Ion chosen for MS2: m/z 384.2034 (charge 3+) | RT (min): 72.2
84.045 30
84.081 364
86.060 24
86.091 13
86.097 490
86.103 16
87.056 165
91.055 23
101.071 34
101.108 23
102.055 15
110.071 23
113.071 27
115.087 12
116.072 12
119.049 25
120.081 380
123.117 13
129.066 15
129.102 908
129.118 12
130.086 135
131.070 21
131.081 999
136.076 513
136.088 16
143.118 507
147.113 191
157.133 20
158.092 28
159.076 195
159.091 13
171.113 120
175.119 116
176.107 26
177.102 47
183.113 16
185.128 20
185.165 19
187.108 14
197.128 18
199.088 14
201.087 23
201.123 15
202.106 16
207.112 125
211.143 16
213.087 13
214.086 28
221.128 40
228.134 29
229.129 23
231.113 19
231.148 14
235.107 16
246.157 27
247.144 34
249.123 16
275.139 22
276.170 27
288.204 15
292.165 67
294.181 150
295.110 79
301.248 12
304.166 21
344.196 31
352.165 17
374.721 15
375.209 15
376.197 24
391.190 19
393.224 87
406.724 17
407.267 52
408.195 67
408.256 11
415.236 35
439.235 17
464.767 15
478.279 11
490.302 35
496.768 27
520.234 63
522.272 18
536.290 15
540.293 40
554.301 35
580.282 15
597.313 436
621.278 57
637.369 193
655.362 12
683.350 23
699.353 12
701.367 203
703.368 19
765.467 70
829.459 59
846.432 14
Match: SAYKFM[Oxidation]IFK, firm
Chemical formula: C56H83N11O13S
Neutral mass: 1149.588 Da
Stretches of unproven order: S1-A2
Labelled peaks: 131.081 -> a2, 129.102 -> y1-H2O, 136.076 -> Imm-Y, 86.097 -> Imm-L/I, 120.081 -> Imm-F, 84.081 -> Imm-K-NH3, 701.367 -> y5, 159.076 -> b2, 637.369 -> y5-CH4SO, 147.113 -> y1, 294.181 -> y2, 130.086 -> y1-NH3, 207.112 -> int AY-CO, 295.110 -> int FM[Oxidation], 765.467 -> y6-CH4SO, 292.165 -> int YK, 408.195 -> int FM[Oxidation]I, 829.459 -> y6, 407.267 -> y3, 554.301 -> y4, 490.302 -> y4-CH4SO, 415.236 -> y6++, 496.768 -> y7++, 276.170 -> y2-H2O, 101.108 -> Imm-K, 439.235 -> int YKF, 406.724 -> y6-NH3++, 235.107 -> int AY, 464.767 -> y7-CH4SO++, 536.290 -> y4-H2O, 580.282 -> b5-NH3
Probably mixed in: GLGFFAR [z=2] - 171.113 -> b2, 175.119 -> y1, 228.134 -> b3, 246.157 -> y2, 393.224 -> y3, 522.272 -> b5, 540.293 -> y4, 597.313 -> y5

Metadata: Conditions of this sample: method: Q Exactive HF. Cleaved with trypsin. Dissociation method: HCD.